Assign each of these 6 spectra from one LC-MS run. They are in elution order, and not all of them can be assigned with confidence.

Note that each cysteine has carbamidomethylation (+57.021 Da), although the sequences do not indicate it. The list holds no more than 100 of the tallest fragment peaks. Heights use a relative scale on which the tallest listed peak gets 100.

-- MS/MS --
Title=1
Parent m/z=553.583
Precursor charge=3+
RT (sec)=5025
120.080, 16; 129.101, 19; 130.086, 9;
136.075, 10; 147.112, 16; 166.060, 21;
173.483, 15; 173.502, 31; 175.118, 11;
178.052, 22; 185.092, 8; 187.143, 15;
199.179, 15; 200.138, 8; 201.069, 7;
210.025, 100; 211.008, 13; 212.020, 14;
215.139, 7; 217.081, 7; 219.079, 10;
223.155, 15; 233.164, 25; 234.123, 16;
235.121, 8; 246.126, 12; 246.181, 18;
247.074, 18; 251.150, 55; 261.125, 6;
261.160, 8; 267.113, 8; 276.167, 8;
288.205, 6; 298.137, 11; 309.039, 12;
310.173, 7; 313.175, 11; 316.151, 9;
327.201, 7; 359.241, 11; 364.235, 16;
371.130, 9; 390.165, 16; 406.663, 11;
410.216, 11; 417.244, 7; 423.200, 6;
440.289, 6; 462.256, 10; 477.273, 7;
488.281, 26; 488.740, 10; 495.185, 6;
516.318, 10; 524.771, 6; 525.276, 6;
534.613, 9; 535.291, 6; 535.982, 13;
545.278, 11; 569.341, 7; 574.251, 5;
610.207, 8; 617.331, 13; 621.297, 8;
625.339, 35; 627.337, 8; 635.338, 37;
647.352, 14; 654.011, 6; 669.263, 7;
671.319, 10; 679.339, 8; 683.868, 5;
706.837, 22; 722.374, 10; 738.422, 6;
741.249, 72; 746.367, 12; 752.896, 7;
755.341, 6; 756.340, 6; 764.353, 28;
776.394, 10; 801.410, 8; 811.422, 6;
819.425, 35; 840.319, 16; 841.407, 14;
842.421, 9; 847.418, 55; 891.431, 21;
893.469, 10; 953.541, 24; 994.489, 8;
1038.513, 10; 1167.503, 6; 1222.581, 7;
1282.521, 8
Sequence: MDATANDVPSPYEVK and a sodium ion in place of a proton (+21.982 Da), position not fixed by the fragments (90%)
Peak labels: [(147.112, "y1"), (246.181, "y2"), (635.338, "y5"), (722.374, "y6"), (819.425, "y7"), (410.216, "y7^2"), (671.319, "y12^2"), (706.837, "y13^2"), (764.353, "y14^2"), (247.074, "b2"), (741.249, "b7"), (840.319, "b8"), (129.101, "y1-H2O"), (130.086, "y1-NH3"), (617.331, "y5-H2O"), (801.410, "y7-H2O"), (1222.581, "y11-H2O"), (755.341, "y14-H2O^2"), (219.079, "a2"), (390.165, "int(PYE)"), (574.251, "int(PSPYE)"), (136.075, "immonium Y")]

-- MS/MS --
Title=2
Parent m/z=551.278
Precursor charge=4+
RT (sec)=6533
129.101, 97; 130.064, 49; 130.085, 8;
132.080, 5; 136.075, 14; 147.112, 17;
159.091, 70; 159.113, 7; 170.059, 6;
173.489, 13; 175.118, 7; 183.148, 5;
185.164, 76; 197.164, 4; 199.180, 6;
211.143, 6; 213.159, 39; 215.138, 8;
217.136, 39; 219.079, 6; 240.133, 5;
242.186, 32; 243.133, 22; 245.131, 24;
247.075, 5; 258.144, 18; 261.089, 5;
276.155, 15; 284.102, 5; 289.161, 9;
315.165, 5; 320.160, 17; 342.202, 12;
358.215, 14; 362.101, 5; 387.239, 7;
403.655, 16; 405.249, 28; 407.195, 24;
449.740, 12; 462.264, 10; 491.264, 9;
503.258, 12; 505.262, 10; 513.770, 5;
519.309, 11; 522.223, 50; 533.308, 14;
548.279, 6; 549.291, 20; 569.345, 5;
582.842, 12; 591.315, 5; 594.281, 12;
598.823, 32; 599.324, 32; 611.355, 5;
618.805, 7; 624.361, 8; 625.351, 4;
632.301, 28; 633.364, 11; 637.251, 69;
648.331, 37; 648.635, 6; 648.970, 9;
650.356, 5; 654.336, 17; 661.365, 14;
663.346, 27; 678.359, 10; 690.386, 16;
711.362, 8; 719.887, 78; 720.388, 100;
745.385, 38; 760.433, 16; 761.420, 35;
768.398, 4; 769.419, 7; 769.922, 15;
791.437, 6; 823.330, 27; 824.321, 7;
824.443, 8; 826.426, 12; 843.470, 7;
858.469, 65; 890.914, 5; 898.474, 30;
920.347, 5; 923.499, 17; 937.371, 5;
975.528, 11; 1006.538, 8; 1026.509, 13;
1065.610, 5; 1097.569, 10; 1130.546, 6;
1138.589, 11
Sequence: LKYPIEHGIITNWDDMEK (99%)
Peak labels: [(147.112, "y1"), (276.155, "y2"), (407.195, "y3"), (522.223, "y4"), (637.251, "y5"), (823.330, "y6"), (937.371, "y7"), (242.186, "b2"), (405.249, "b3"), (582.842, "b10^2"), (633.364, "b11^2"), (690.386, "b12^2"), (129.101, "y1-H2O"), (130.085, "y1-NH3"), (258.144, "y2-H2O"), (403.655, "y6-NH3^2"), (920.347, "y7-NH3"), (890.914, "y15-NH3^2"), (387.239, "b3-H2O"), (624.361, "b11-H2O^2"), (362.101, "int(DDM)"), (136.075, "immonium Y"), (159.091, "immonium W")]

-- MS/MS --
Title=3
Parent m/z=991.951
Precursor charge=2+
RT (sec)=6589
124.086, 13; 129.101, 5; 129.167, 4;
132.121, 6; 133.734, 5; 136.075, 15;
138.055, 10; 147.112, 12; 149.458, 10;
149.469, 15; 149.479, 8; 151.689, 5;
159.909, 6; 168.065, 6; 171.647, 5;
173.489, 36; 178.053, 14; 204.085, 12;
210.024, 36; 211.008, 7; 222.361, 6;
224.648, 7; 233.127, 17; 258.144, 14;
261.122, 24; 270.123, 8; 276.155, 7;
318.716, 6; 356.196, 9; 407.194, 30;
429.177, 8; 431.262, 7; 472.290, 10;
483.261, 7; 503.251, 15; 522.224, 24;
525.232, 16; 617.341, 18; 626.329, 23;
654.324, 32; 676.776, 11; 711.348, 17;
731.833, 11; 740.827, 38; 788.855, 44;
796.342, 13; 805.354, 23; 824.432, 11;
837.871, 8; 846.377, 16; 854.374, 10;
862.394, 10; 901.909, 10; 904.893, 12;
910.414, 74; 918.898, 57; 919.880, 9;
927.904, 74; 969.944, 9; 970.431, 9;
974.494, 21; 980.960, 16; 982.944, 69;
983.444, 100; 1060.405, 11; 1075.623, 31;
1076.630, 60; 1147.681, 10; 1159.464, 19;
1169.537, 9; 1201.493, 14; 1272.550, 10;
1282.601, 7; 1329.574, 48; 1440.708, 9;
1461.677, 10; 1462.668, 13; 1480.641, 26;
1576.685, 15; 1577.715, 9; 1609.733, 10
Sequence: YPIEHGIITNWDDMEK + a sodium ion in place of a proton (+21.982 Da) (site open) (90%)
Peak labels: [(147.112, "y1"), (276.155, "y2"), (407.194, "y3"), (522.224, "y4"), (1060.405, "y8"), (1480.641, "y12"), (740.827, "y12^2"), (805.354, "y13^2"), (910.414, "y15^2"), (261.122, "b2"), (503.251, "b4"), (1461.677, "b12"), (1576.685, "b13"), (788.855, "b13^2"), (854.374, "b14^2"), (918.898, "b15^2"), (129.101, "y1-H2O"), (258.144, "y2-H2O"), (731.833, "y12-H2O^2"), (796.342, "y13-H2O^2"), (901.909, "y15-NH3^2"), (356.196, "b3-H2O"), (654.324, "b11-NH3^2"), (233.127, "a2"), (982.944, "precursor-H2O^2"), (983.444, "precursor-NH3^2"), (136.075, "immonium Y")]

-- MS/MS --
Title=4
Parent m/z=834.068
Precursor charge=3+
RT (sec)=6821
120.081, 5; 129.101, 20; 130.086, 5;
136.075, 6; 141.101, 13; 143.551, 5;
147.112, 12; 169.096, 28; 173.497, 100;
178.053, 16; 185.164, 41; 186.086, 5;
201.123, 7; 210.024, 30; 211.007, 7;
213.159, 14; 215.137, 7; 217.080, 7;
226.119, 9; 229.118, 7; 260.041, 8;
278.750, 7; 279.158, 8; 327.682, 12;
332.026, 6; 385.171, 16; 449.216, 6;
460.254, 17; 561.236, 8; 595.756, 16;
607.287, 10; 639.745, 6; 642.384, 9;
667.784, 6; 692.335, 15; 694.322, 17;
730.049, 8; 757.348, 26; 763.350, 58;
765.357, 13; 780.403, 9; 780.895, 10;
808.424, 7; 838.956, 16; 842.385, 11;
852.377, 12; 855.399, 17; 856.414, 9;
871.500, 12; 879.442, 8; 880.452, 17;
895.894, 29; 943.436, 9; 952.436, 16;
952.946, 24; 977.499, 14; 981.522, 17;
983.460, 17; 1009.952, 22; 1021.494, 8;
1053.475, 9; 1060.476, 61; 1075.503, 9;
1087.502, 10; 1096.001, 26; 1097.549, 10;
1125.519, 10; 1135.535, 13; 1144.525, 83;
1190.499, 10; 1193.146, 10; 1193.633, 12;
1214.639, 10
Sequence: VIPATDLSEQISTAGTEASGTGNMK and a sodium ion in place of a proton (+21.982 Da), position not fixed by the fragments (90%)
Peak labels: [(147.112, "y1"), (449.216, "y4"), (607.287, "y6"), (694.322, "y7"), (765.357, "y8"), (852.377, "y17^2"), (895.894, "y18^2"), (952.436, "y19^2"), (1009.952, "y20^2"), (1060.476, "y21^2"), (1096.001, "y22^2"), (1144.525, "y23^2"), (763.350, "y23^3"), (213.159, "b2"), (129.101, "y1-H2O"), (130.086, "y1-NH3"), (943.436, "y19-H2O^2"), (1135.535, "y23-H2O^2"), (185.164, "a2"), (385.171, "int(PATD)")]

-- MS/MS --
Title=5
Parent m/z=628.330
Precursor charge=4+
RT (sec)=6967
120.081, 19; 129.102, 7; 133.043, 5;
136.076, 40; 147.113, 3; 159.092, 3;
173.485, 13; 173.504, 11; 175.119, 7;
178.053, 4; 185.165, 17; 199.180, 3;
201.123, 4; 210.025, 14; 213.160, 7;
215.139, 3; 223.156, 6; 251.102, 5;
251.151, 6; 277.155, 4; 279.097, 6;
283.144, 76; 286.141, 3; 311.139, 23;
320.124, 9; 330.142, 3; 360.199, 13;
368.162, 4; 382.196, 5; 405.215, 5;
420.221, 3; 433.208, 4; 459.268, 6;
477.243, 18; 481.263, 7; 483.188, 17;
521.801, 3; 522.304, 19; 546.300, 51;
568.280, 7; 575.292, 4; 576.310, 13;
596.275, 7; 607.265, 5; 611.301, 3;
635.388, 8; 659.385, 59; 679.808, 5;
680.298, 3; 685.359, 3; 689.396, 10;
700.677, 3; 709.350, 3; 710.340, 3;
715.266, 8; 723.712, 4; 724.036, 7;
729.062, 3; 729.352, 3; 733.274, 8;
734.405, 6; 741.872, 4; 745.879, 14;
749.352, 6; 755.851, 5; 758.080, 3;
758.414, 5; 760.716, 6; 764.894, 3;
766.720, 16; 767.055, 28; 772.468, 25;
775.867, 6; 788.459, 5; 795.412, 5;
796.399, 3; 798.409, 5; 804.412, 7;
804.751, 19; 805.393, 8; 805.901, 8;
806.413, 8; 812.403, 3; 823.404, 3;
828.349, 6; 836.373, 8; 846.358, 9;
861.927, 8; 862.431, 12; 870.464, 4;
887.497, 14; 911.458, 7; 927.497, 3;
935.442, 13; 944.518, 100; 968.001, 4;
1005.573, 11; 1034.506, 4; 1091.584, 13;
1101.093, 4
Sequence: VLEDSDLKKSDIDEIVLVGGSTR and a sodium ion in place of a proton (+21.982 Da), position not fixed by the fragments (40%)
Peak labels: [(175.119, "y1"), (420.221, "y4"), (477.243, "y5"), (576.310, "y6"), (689.396, "y7"), (788.459, "y8"), (741.872, "y14^2"), (685.359, "y19^3"), (723.712, "y20^3"), (766.720, "y21^3"), (575.292, "y21^4"), (804.412, "y22^3"), (213.160, "b2"), (805.393, "b14^2"), (861.927, "b15^2"), (911.458, "b16^2"), (968.001, "b17^2"), (185.165, "a2"), (767.055, "y21^3 isotope"), (804.751, "y22^3 isotope"), (805.901, "b14^2 isotope"), (862.431, "b15^2 isotope")]

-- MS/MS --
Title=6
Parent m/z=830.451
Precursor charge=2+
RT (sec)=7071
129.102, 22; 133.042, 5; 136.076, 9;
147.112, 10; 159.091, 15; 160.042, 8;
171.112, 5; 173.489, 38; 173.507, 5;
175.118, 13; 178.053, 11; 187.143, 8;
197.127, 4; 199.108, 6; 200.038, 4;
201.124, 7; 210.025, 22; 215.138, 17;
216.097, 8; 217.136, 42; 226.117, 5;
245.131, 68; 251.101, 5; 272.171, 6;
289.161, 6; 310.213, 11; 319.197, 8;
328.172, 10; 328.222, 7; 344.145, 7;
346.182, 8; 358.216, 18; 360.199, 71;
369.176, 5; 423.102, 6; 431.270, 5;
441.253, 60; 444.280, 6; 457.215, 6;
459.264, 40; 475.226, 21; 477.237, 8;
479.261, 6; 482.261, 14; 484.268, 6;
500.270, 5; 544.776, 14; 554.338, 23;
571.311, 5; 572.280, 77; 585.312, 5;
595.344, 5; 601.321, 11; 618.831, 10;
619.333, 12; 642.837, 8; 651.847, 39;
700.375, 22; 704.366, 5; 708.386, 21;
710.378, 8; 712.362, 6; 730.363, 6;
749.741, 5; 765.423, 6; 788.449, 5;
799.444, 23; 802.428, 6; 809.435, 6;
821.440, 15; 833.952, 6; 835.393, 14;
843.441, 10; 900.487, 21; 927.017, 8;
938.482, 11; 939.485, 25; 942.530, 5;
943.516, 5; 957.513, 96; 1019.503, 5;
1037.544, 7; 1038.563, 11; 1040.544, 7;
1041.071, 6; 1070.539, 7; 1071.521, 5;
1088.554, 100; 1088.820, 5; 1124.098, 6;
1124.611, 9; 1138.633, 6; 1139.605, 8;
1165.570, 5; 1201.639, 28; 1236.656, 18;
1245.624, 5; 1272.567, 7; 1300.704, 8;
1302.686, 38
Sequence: MLITIMGTVKPN(deam)ANR (99%)
Peak labels: [(175.118, "y1"), (289.161, "y2"), (360.199, "y3"), (475.226, "y4"), (572.280, "y5"), (700.375, "y6"), (799.444, "y7"), (900.487, "y8"), (957.513, "y9"), (479.261, "y9^2"), (1088.554, "y10"), (544.776, "y10^2"), (1201.639, "y11"), (601.321, "y11^2"), (1302.686, "y12"), (651.847, "y12^2"), (708.386, "y13^2"), (245.131, "b2"), (358.216, "b3"), (459.264, "b4"), (1300.704, "b12"), (457.215, "y4-H2O"), (1070.539, "y10-H2O"), (1071.521, "y10-NH3"), (642.837, "y12-H2O^2"), (441.253, "b4-H2O"), (554.338, "b5-H2O"), (843.441, "b8-H2O"), (217.136, "a2"), (431.270, "a4"), (821.440, "precursor-H2O^2"), (187.143, "int(IT-CO)"), (197.127, "int(IT-H2O)"), (201.124, "int(TV)"), (215.138, "int(IT)"), (310.213, "int(LIT-H2O)"), (328.172, "int(TIM-H2O)"), (328.222, "int(LIT)"), (346.182, "int(TIM)")]

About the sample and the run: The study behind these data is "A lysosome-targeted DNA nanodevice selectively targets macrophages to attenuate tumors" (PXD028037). The sample derives from Mus musculus. Proteolysis was carried out with trypsin. The instrument was Orbitrap Fusion Lumos, and the fragmentation method was HCD.